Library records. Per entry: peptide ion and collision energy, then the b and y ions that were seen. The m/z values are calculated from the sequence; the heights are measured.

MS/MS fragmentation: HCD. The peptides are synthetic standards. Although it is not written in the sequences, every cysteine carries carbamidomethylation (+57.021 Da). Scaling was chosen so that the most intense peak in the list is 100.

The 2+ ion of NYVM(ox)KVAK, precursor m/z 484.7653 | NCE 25
moz: 147.113 ab: 20.0 id: y1
moz: 218.150 ab: 16.0 id: y2
moz: 278.114 ab: 47.0 id: b2
moz: 317.218 ab: 4.0 id: y3
moz: 346.212 ab: 6.0 id: y6²⁺
moz: 376.194 ab: 1.0 id: b6²⁺
moz: 377.182 ab: 15.0 id: b3
moz: 411.713 ab: 1.0 id: b7²⁺
moz: 427.744 ab: 39.0 id: y7²⁺
moz: 445.313 ab: 5.0 id: y4
moz: 524.217 ab: 4.0 id: b4
moz: 592.349 ab: 28.0 id: y5
moz: 652.312 ab: 2.0 id: b5
moz: 691.417 ab: 100.0 id: y6
moz: 751.381 ab: 8.0 id: b6
moz: 822.418 ab: 15.0 id: b7
moz: 854.480 ab: 6.0 id: y7

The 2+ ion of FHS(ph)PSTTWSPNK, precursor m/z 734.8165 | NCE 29
moz: 147.113 ab: 8.0 id: y1
moz: 261.156 ab: 6.0 id: y2
moz: 285.135 ab: 100.0 id: b2
moz: 358.208 ab: 47.0 id: y3
moz: 445.241 ab: 29.0 id: y4
moz: 452.133 ab: 30.0 id: b3
moz: 631.320 ab: 14.0 id: y5
moz: 661.282 ab: 41.0 id: y11²⁺
moz: 732.367 ab: 9.0 id: y6
moz: 833.415 ab: 7.0 id: y7
moz: 838.313 ab: 2.0 id: b7
moz: 920.447 ab: 7.0 id: y8
moz: 1017.500 ab: 92.0 id: y9
moz: 1024.392 ab: 6.0 id: b8
moz: 1111.424 ab: 7.0 id: b9
moz: 1184.498 ab: 34.0 id: y10
moz: 1322.520 ab: 3.0 id: b11

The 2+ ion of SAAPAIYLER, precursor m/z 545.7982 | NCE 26
moz: 159.076 ab: 22.0 id: b2
moz: 175.119 ab: 1.0 id: y1
moz: 230.114 ab: 12.0 id: b3
moz: 304.162 ab: 1.0 id: y2
moz: 398.203 ab: 1.0 id: b5
moz: 417.246 ab: 3.0 id: y3
moz: 431.245 ab: 100.0 id: y7²⁺
moz: 466.764 ab: 20.0 id: y8²⁺
moz: 580.309 ab: 13.0 id: y4
moz: 693.393 ab: 11.0 id: y5
moz: 764.430 ab: 10.0 id: y6
moz: 861.483 ab: 38.0 id: y7
moz: 932.520 ab: 6.0 id: y8

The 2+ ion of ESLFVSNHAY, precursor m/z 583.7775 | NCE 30
moz: 182.081 ab: 15.0 id: y1
moz: 217.082 ab: 24.0 id: b2
moz: 253.118 ab: 3.0 id: y2
moz: 330.166 ab: 21.0 id: b3
moz: 345.664 ab: 2.0 id: y6²⁺
moz: 390.177 ab: 25.0 id: y3
moz: 419.198 ab: 6.0 id: y7²⁺
moz: 475.740 ab: 2.0 id: y8²⁺
moz: 477.234 ab: 7.0 id: b4
moz: 504.220 ab: 11.0 id: y4
moz: 576.303 ab: 2.0 id: b5
moz: 591.252 ab: 100.0 id: y5
moz: 690.321 ab: 90.0 id: y6
moz: 837.389 ab: 67.0 id: y7
moz: 950.473 ab: 16.0 id: y8
moz: 1037.505 ab: 3.0 id: y9